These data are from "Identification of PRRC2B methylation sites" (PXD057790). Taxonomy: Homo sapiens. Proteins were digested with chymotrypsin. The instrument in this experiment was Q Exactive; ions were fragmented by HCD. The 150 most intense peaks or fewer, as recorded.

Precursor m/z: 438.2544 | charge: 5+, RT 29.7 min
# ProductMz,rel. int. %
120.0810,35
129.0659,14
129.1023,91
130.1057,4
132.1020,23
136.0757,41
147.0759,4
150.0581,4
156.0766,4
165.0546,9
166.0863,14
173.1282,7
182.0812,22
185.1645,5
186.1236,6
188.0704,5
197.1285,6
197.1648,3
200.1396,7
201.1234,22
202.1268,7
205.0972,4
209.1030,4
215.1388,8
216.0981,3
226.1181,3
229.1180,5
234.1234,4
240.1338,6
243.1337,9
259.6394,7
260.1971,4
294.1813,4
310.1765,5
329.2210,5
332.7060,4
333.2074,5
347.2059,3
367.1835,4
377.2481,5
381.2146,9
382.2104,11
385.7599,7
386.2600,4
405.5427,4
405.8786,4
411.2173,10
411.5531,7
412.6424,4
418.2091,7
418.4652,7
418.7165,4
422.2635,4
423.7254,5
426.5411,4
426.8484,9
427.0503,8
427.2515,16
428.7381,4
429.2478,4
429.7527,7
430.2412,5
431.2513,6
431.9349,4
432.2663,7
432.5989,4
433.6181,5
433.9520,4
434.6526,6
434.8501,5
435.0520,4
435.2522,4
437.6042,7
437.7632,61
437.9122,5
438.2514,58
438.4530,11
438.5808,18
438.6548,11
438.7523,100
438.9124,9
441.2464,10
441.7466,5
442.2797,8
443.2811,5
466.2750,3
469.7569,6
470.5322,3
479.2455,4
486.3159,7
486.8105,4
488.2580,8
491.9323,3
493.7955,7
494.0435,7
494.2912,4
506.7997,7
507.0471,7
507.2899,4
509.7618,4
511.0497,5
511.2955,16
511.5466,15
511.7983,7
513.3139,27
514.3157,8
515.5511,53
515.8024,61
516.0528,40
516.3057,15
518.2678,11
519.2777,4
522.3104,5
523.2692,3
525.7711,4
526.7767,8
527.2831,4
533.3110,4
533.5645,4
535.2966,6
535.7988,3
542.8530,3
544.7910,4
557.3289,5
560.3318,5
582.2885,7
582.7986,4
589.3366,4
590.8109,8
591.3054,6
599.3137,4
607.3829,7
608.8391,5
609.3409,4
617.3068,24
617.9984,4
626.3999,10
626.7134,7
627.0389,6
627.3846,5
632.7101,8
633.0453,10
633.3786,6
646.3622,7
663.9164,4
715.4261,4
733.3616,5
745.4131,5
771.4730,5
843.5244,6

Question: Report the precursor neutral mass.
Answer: 2186.236 Da, calculated as (m/z − 1.00728) × 5.

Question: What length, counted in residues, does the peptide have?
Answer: 19 residues long.

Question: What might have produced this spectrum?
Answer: GASLRKMVKKIEISQHAKY
Confidence in the match: 0.99

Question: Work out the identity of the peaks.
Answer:
  129.0659 b2
  136.0757 immonium Y
  147.0759 y2-NH3²⁺
  182.0812 y1
  216.0981 b3
  259.6394 y4²⁺
  310.1765 y2
  367.1835 y6²⁺
  381.2146 y3
  412.6424 y17⁵⁺
  423.7254 y7²⁺
  426.8484 y18⁵⁺
  427.0503 y18⁵⁺ iso1
  427.2515 y18⁵⁺ iso2
  434.6526 precursor-H2O⁵⁺
  434.8501 precursor-NH3⁵⁺
  435.0520 precursor-NH3⁵⁺ iso1
  435.2522 precursor-NH3⁵⁺ iso2
  438.2514 precursor⁵⁺
  438.4530 precursor⁵⁺ iso1
  438.6548 precursor⁵⁺ iso2
  479.2455 y8-H2O²⁺
  488.2580 y8²⁺
  518.2678 y4
  544.7910 y9²⁺
  557.3289 b15³⁺
  608.8391 y10²⁺
  609.3409 y10²⁺ iso1
  733.3616 y6
  771.4730 b14²⁺